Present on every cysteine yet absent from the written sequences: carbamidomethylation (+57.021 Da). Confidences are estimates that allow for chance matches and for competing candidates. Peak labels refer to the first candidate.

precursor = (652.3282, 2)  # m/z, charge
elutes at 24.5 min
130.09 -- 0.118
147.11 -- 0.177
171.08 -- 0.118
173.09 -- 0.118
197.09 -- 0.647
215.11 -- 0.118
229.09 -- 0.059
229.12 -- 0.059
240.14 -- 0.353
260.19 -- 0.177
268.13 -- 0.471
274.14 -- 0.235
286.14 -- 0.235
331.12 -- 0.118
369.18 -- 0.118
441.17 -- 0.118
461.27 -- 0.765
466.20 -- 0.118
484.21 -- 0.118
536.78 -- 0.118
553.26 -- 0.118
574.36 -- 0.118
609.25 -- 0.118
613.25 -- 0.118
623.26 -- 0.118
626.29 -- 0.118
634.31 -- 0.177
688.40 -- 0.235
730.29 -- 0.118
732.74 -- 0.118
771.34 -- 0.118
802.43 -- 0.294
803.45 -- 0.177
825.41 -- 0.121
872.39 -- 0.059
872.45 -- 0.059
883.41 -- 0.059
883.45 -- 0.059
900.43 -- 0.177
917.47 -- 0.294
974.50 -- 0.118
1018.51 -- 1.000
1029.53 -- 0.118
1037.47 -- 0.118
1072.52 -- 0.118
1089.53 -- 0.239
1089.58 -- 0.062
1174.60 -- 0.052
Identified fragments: 147.11 y1 +K, 260.19 y2 +L, 461.27 y4 +SN, 574.36 y5 +L, 688.40 y6 +N, 802.43 y7 +N, 917.47 y8 +D, 1018.51 y9 +T, 286.14 b3 +(ac)-ATA, 730.29 b7, 130.09 y1-NH3, 900.43 y8-NH3, 1072.52 y10-NH3, 536.78 y10-NH3 2+, 197.09 b2-H2O, 268.13 b3-H2O, 369.18 b4-H2O, 484.21 b5-H2O, 173.09 TA internal, 229.09 NN internal, 274.14 TAT internal, 331.12 TDN internal
Call: (ac)-ATATDNNLSNLK
Conf.: confident, 99%
PTMs: acetylation on the N-terminus | Formula: C53H90N16O22 | Matched intensity: 65% | Bond coverage: 8 of 11 | Taxon: Cicer arietinum | Measured neutral mass: 1302.642 Da | Order not fixed by the main ion series: A1-A3, S9-N10

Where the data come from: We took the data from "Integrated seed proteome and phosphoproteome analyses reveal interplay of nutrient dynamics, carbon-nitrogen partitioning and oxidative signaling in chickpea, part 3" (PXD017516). The origin of the sample is Cicer arietinum. Conditions of this sample: material: seed; extract: TiO2 phosphopeptide enrichment. Protease: trypsin. Instrument = TripleTOF 6600.